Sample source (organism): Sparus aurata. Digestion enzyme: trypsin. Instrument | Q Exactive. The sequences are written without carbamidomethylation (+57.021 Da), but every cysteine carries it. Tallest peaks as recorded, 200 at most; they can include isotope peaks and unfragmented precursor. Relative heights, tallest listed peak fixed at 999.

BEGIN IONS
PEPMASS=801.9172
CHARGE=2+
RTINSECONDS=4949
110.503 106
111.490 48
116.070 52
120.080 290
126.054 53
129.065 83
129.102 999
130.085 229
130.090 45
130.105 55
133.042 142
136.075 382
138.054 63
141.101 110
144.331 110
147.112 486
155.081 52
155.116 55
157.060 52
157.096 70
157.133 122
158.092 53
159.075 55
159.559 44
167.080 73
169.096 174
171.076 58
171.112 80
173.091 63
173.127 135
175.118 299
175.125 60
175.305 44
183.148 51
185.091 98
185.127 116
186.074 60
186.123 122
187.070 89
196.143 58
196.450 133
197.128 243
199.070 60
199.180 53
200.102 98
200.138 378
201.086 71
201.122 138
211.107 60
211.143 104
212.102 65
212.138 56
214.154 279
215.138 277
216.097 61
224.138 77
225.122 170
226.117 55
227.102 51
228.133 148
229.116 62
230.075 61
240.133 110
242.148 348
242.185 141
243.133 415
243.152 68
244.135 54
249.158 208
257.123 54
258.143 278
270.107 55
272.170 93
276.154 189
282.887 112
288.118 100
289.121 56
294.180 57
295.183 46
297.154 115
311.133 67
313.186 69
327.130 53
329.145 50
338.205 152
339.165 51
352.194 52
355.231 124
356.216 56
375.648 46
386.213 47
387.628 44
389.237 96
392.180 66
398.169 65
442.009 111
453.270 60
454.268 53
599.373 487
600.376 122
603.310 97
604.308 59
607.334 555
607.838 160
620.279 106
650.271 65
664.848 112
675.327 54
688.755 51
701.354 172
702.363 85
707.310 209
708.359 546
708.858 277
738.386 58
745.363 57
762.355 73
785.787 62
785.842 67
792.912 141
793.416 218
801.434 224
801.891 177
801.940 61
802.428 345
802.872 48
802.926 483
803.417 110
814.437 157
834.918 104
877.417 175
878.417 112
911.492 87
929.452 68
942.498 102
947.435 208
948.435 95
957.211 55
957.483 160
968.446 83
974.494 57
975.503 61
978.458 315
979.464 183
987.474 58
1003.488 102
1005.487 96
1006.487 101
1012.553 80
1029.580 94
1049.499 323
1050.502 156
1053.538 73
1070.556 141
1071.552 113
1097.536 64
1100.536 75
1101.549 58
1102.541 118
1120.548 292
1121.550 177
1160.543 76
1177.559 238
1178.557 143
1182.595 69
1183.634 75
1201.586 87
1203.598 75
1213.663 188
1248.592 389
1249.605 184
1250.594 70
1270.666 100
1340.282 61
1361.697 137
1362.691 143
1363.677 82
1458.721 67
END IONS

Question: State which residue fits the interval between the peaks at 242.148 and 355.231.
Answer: Peak-to-peak difference 113.083; matches leucine or isoleucine (L/I), residue mass 113.084.

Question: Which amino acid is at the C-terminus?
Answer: R = arginine.

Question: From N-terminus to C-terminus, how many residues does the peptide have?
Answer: Peptide length = 15 residues.

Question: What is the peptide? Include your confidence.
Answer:
- QLIAQATGLSAENMR | very strong

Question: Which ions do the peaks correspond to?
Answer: 175.118 [y1] | 620.279 [y5] | 707.310 [y6] | 877.417 [y8] | 978.458 [y9] | 1049.499 [y10] | 1177.559 [y11] | 1248.592 [y12] | 242.148 [b2] | 355.231 [b3] | 1183.634 [b12] | 158.092 [y1-NH3] | 224.138 [b2-H2O] | 225.122 [b2-NH3] | 338.205 [b3-NH3] | 214.154 [a2] | 792.912 [precursor-H2O²⁺] | 240.133 [GLS-H2O internal] | 258.143 [GLS internal] | 270.107 [SAE-H2O internal] | 288.118 [SAE internal] | 313.186 [IAQ internal] | 243.152 [b2 iso1] | 793.416 [precursor-H2O²⁺ iso1] | 878.417 [y8 iso1] | 979.464 [y9 iso1] | 1050.502 [y10 iso1] | 1178.557 [y11 iso1] | 1249.605 [y12 iso1]